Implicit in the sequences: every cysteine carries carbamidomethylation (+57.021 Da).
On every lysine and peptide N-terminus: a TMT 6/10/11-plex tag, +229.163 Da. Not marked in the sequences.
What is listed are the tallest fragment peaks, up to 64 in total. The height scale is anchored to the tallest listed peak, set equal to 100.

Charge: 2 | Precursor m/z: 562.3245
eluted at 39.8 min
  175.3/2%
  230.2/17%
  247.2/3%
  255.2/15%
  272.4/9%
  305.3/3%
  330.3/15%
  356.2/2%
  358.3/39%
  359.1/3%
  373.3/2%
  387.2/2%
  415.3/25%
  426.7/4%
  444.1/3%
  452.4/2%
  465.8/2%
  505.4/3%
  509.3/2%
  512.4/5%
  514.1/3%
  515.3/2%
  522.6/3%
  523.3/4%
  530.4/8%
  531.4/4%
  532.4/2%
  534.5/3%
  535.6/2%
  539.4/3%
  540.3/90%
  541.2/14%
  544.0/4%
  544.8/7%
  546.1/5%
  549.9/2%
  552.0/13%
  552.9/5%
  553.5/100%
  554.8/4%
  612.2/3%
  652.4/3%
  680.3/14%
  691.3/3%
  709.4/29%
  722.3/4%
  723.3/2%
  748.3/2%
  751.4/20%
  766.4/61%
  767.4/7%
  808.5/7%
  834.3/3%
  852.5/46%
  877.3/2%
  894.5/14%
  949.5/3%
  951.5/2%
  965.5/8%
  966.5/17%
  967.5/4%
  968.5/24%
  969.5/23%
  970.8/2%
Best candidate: QGPPAATPR (prob. 99%)
Mods: only the fixed ones
Chemical formula: C46[13C]4H83N14[15N]O14
Calculated mass: 1122.6348 Da
Matched intensity: 54%
Backbone bonds with an ion: 7 of 8
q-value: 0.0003
Organism: Paratrimastix pyriformis
Observed mass: 1122.634 Da
Annotation:
ion	m/z
y3	373.3
y7	709.4
y8	766.4
b1	358.3
b2	415.3
b3	512.4
b5	680.3
b6	751.4
b7	852.5
b8	949.5
y2-NH3	255.2
y3-NH3	356.2
y7-H2O	691.3
y8-H2O	748.3
a1	330.3
a2	387.2
a5	652.4
precursor-H2O++	553.5
b1 isotope	359.1
y8 isotope	767.4

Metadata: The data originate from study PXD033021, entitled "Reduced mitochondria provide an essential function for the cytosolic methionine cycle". In terms of species, the sample is from Paratrimastix pyriformis. Sample conditions: material: cells; tmt channels: differential centrifugation subcellular fractions (LOPIT). Digest: trypsin. MS/MS on Orbitrap Fusion, fragmentation by CID. Fragments were measured at unit resolution, so match them within 0.5 m/z.